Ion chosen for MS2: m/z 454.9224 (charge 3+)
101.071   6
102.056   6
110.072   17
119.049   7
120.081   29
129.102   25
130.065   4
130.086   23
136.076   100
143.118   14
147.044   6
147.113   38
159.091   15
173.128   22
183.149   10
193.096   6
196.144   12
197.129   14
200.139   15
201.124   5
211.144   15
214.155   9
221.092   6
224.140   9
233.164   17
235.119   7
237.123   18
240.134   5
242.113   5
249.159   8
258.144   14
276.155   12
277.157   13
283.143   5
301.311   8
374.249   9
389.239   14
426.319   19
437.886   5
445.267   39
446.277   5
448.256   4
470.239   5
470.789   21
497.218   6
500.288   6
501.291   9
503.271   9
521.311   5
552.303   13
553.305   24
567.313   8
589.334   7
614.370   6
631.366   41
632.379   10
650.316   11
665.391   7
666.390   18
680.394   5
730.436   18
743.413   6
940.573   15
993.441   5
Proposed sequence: YGTTPLVWAARK
Probability correct: 99%
Elemental formula: C64H99N17O16; Calculated monoisotopic mass: 1361.7456 Da; Bonds covered: 7 of 11; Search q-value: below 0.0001
Assigned peaks: y(1)-H2O at 129.10; y(1)-NH3 at 130.09; imm Y at 136.08; y(1) at 147.11; imm W at 159.09; a(2) at 193.10; b(2) at 221.09; y(3) at 374.25; y(8)++ at 470.79; y(9)++ at 521.31; y(5) at 631.37; y(6) at 730.44; y(8) at 940.57

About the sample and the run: organism=Mus musculus. Experimental condition: strain: C57BL/10J; extract: SDS lysate, MED FASP LysC and trypsin digest. Proteins were cut into peptides with trypsin. Acquisition details: instrument Q Exactive HF, fragmentation HCD.